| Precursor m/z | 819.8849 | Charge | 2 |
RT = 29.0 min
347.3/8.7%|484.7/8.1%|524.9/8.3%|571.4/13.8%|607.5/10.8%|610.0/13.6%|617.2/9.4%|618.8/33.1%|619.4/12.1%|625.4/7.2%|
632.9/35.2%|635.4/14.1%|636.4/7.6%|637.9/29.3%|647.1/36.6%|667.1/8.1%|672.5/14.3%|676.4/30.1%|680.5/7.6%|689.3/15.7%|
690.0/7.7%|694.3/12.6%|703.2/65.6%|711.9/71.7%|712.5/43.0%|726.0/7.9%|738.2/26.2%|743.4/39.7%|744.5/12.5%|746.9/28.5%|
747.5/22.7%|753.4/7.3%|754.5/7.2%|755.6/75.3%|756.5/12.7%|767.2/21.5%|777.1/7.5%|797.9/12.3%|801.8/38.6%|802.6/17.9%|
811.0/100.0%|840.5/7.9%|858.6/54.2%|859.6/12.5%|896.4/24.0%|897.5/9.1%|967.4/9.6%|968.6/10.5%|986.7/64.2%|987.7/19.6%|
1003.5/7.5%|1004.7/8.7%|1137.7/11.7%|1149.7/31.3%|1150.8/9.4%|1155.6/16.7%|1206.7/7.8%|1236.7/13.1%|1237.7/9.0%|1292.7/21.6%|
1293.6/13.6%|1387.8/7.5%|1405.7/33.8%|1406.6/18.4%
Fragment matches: 347.3 = y3 +LSK, 571.4 = y5 +SH, 672.5 = y6 +T, 743.4 = y7 +A, 858.6 = y8 +D, 986.7 = y9 +K, 1149.7 = y10 +Y, 1236.7 = y11 +S, 618.8 = y11(2+), 676.4 = y12(2+) +D, 711.9 = y13(2+) +A, 896.4 = b8, 967.4 = b9 +A, 1155.6 = b11 +TS, 1292.7 = b12 +H, 647.1 = b12(2+), 1405.7 = b13 +L, 746.9 = b14(2+) +S, 840.5 = y8-18, 968.6 = y9-18, 610.0 = y11-18(2+), 635.4 = b6-18, 1387.8 = b13-18, 625.4 = a6, 753.4 = a7, 811.0 = precursor-18(2+), 636.4 = b6-18 M+1, 744.5 = y7 M+1, 859.6 = y8 M+1, 897.5 = b8 M+1, 987.7 = y9 M+1, 1150.8 = y10 M+1, 1237.7 = y11 M+1, 1293.6 = b12 M+1, 1406.6 = b13 M+1
Proposed peptide: SEADSYKDATSHLSK (very strong)
Modified residues: none; Molecular formula: C68H107N19O28; Calculated monoisotopic mass: 1637.7533 Da; Share of listed intensity explained: 60%; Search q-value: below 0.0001; Protein match: N-acetylmuramoyl-L-alanine amidase domain protein (NWMN_2543, A0A0H3KJ61); Residues: 433-447; Order not shown by the fragments: S1-E2

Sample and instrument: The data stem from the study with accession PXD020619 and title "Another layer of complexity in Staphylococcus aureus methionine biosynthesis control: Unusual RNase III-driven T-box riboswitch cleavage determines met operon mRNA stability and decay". Taxonomy: Staphylococcus aureus subsp. aureus str. Newman. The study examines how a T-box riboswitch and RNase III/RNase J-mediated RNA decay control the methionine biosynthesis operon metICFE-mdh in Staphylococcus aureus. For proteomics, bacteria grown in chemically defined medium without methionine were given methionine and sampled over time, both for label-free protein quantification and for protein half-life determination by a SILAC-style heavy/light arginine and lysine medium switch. Sample details: strain: Newman; material: cells; medium: chemically defined medium without methionine; treatment: methionine addition after methionine deprivation; dose: 10 mM methionine; time: 240 min after methionine addition; method: Orbitrap Elite, label-free. Proteolytic enzyme: trypsin. Fragmentation used: CID. Low-resolution MS/MS; allow 0.5 m/z on fragment masses.